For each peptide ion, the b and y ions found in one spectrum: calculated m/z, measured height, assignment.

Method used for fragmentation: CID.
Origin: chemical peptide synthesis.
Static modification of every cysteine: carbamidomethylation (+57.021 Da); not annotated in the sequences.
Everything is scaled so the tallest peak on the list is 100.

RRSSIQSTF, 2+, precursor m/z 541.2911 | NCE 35
166.0863 ... 19 y1
244.1404 ... 3 b4²⁺
267.1339 ... 28 y2
300.6824 ... 9 b5²⁺
313.2095 ... 16 b2
354.1660 ... 6 y3
364.7117 ... 44 b6²⁺
400.2415 ... 9 b3
408.2278 ... 34 b7²⁺
458.7516 ... 100 b8²⁺
463.2405 ... 12 y8²⁺
482.2245 ... 9 y4
487.2736 ... 6 b4
600.3576 ... 12 b5
728.4162 ... 9 b6
916.4959 ... 6 b8
925.4738 ... 9 y8

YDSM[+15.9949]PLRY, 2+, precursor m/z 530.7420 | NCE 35
182.0812 ... 7 y1
274.6632 ... 2 y4²⁺
279.0975 ... 22 b2
338.1823 ... 20 y2
348.1809 ... 4 y5²⁺
366.1296 ... 7 b3
391.6969 ... 18 y6²⁺
440.2051 ... 23 b7²⁺
449.2104 ... 4 y7²⁺
451.2664 ... 4 y3
513.1650 ... 77 b4
548.3191 ... 100 y4
695.3545 ... 10 y5
723.3018 ... 6 b6
782.3865 ... 41 y6
879.4029 ... 11 b7
897.4135 ... 7 y7

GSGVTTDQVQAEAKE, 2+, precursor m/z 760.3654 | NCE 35
276.1554 ... 18 y2
301.1506 ... 10 b4
347.1925 ... 39 y3
402.1983 ... 10 b5
476.2351 ... 28 y4
503.2460 ... 7 b6
547.2722 ... 74 y5
559.7698 ... 1 y10²⁺
610.2937 ... 13 y11²⁺
618.2729 ... 10 b7
659.8279 ... 8 y12²⁺
675.3308 ... 50 y6
686.8388 ... 29 b14²⁺
688.3386 ... 12 y13²⁺
731.8546 ... 3 y14²⁺
746.3315 ... 6 b8
774.3992 ... 27 y7
845.4000 ... 29 b9
902.4578 ... 31 y8
973.4585 ... 38 b10
1017.4847 ... 51 y9
1044.4956 ... 27 b11
1118.5323 ... 58 y10
1173.5382 ... 52 b12
1219.5801 ... 100 y11
1244.5753 ... 58 b13
1372.6703 ... 1 b14

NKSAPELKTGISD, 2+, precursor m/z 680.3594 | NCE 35
221.0768 ... 3 y2
243.1452 ... 12 b2
314.1585 ... 8 b6²⁺
330.1772 ... 8 b3
367.2082 ... 2 y7²⁺
391.1823 ... 2 y4
401.2143 ... 39 b4
480.2558 ... 6 y9²⁺
492.2300 ... 7 y5
498.2671 ... 3 b5
513.7825 ... 4 b10²⁺
515.7744 ... 2 y10²⁺
559.2904 ... 4 y11²⁺
570.3246 ... 25 b11²⁺
613.8406 ... 32 b12²⁺
620.3250 ... 18 y6
623.3379 ... 29 y12²⁺
627.3097 ... 17 b6
733.4091 ... 18 y7
740.3937 ... 18 b7
862.4517 ... 4 y8
868.4887 ... 12 b8
959.5044 ... 100 y9
969.5364 ... 5 b9
1026.5579 ... 2 b10
1030.5415 ... 33 y10
1117.5735 ... 55 y11
1139.6418 ... 5 b11

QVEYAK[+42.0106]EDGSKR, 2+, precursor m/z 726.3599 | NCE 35
228.1343 ... 4 b2
303.2139 ... 2 y2
346.1721 ... 7 y6²⁺
357.1768 ... 12 b3
381.1951 ... 8 b6²⁺
390.2459 ... 6 y3
431.2249 ... 5 y7²⁺
445.7163 ... 2 b7²⁺
447.2674 ... 100 y4
466.7434 ... 17 y8²⁺
503.2298 ... 18 b8²⁺
520.2402 ... 12 b4
548.2751 ... 28 y9²⁺
562.2944 ... 47 y5
575.2566 ... 7 b10²⁺
591.2773 ... 9 b5
612.7964 ... 36 y10²⁺
639.3041 ... 7 b11²⁺
662.3306 ... 35 y11²⁺
691.3369 ... 71 y6
761.3828 ... 15 b6
861.4424 ... 48 y7
890.4254 ... 7 b7
932.4796 ... 49 y8
1005.4524 ... 25 b8
1062.4739 ... 8 b9
1095.5430 ... 48 y9
1149.5059 ... 3 b10
1224.5854 ... 36 y10
1277.6008 ... 7 b11
1323.6539 ... 3 y11

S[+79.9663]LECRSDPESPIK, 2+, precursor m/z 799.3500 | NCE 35
357.2496 ... 6 y3
444.2816 ... 22 y4
594.7875 ... 17 y10²⁺
659.3088 ... 13 y11²⁺
669.7552 ... 2 b11²⁺
670.3770 ... 100 y6
715.8508 ... 19 y12²⁺
726.2640 ... 3 b5
813.2961 ... 2 b6
872.4360 ... 1 y8
928.3230 ... 41 b7
1028.5371 ... 1 y9
1154.4183 ... 7 b9
1241.4504 ... 2 b10
1451.5873 ... 2 b12

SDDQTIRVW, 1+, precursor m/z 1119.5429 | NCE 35
460.2667 ... 1 y3
547.1995 ... 2 b5
573.3508 ... 3 y4
660.2835 ... 1 b6
674.3984 ... 2 y5
802.4570 ... 90 y6
816.3846 ... 21 b7
915.4531 ... 10 b8
917.4839 ... 100 y7

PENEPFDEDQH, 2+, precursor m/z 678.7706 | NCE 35
227.1026 ... 12 b2
284.1353 ... 7 y2
341.1456 ... 3 b3
399.1623 ... 1 y3
444.1801 ... 3 y7²⁺
470.1881 ... 58 b4
528.2049 ... 23 y4
567.2409 ... 3 b5
630.2442 ... 17 y10²⁺
643.2318 ... 32 y5
714.3093 ... 11 b6
790.3002 ... 2 y6
829.3363 ... 16 b7
887.3530 ... 100 y7
958.3788 ... 5 b8
1016.3956 ... 5 y8
1073.4058 ... 46 b9
1130.4385 ... 25 y9
1201.4644 ... 2 b10
1259.4811 ... 5 y10

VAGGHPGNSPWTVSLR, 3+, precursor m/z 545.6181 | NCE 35
171.1128 ... 3 b2
175.1190 ... 2 y1
211.6110 ... 1 b5²⁺
228.1343 ... 1 b3
288.2030 ... 4 y2
375.2350 ... 16 y3
381.2189 ... 2 y6²⁺
389.1855 ... 7 b9²⁺
422.2146 ... 5 b5
429.7452 ... 40 y7²⁺
437.7119 ... 11 b10²⁺
473.2613 ... 7 y8²⁺
474.3035 ... 21 y4
519.2674 ... 14 b6
530.2827 ... 2 y9²⁺
530.7516 ... 19 b11²⁺
558.7935 ... 2 y10²⁺
575.3511 ... 30 y5
576.2889 ... 8 b7
581.2755 ... 17 b12²⁺
607.3198 ... 14 y11²⁺
630.8096 ... 10 b13²⁺
674.3256 ... 4 b14²⁺
675.8493 ... 2 y12²⁺
690.3318 ... 7 b8
704.3600 ... 3 y13²⁺
730.8677 ... 3 b15²⁺
732.8707 ... 100 y14²⁺
761.4304 ... 14 y6
768.3893 ... 35 y15²⁺
777.3638 ... 20 b9
858.4832 ... 7 y7
1060.4958 ... 1 b11

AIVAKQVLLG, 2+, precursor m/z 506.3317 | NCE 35
185.1284 ... 4 b2
189.1234 ... 10 y2
284.1969 ... 5 b3
302.2074 ... 5 y3
355.2340 ... 2 b4
401.2758 ... 1 y4
412.2737 ... 18 b8²⁺
414.2711 ... 15 y8²⁺
468.8157 ... 100 b9²⁺
470.8131 ... 1 y9²⁺
483.3289 ... 5 b5
611.3875 ... 1 b6
657.4294 ... 4 y6
710.4559 ... 9 b7
728.4665 ... 7 y7
823.5400 ... 31 b8
827.5349 ... 11 y8

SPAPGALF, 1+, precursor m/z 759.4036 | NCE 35
410.2034 ... 5 b5
481.2405 ... 11 b6
504.2816 ... 100 y5
575.3188 ... 18 y6
594.3246 ... 37 b7

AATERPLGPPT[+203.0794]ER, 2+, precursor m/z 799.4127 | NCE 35
304.1616 ... 2 y2
486.7535 ... 2 y7²⁺
529.2729 ... 66 b5
608.2886 ... 1 y3
626.3256 ... 1 b6
705.3414 ... 2 y4
712.3568 ... 4 b12²⁺
739.4097 ... 13 b7
763.8941 ... 2 y12²⁺
859.4156 ... 10 y6
893.4839 ... 2 b9
972.4996 ... 1 y7
1069.5524 ... 100 y8
1423.7063 ... 21 b12